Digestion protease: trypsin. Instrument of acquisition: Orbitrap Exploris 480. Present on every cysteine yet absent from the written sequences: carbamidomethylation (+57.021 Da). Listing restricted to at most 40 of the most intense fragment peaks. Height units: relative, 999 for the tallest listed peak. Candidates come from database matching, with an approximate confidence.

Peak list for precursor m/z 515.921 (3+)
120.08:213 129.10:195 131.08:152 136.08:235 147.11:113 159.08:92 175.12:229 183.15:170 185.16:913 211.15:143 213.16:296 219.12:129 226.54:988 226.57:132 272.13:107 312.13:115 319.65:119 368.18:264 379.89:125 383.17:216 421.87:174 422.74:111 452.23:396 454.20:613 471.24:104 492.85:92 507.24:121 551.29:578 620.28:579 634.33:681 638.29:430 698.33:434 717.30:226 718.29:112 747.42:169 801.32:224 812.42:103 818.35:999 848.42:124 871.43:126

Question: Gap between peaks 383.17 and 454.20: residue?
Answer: The difference is 71.03, which corresponds to alanine (A), residue mass 71.04.

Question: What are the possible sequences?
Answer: SSHAAPSPLM[Oxidation]VYNR
Confidence: almost certain

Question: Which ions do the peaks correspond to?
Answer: 175.12 [y1+], 452.23 [y3+], 551.29 [y4+], 698.33 [y5+], 312.13 [b3+], 383.17 [b4+], 454.20 [b5+], 638.29 [b7+], 319.65 [b7++], 368.18 [b8++], 848.42 [b9+], 272.13 [y2-NH3+], 634.33 [y5-CH4SO+], 747.42 [y6-CH4SO+], 620.28 [b7-H2O+], 136.08 [imm Y]